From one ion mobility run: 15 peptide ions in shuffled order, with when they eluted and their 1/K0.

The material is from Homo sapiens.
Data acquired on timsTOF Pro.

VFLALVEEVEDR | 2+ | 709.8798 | 82.0 min | 1.023
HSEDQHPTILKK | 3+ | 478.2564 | 32.3 min | 0.770
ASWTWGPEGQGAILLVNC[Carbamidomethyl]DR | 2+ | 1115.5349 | 84.0 min | 1.220
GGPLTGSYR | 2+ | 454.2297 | 26.3 min | 0.811
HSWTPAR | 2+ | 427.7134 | 13.7 min | 0.779
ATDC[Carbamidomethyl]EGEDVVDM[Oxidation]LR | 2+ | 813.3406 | 50.3 min | 1.037
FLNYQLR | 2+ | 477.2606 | 48.0 min | 0.849
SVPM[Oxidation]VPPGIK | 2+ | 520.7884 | 41.9 min | 0.834
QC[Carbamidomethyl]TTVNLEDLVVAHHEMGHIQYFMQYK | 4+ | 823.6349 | 77.1 min | 1.009
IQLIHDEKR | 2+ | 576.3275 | 33.6 min | 0.938
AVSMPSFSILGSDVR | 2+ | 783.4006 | 80.1 min | 1.050
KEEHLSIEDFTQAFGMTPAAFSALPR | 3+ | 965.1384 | 96.8 min | 1.019
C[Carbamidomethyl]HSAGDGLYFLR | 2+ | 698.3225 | 49.9 min | 0.980
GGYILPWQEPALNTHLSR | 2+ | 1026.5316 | 73.0 min | 1.193
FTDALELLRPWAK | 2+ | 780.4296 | 81.5 min | 1.084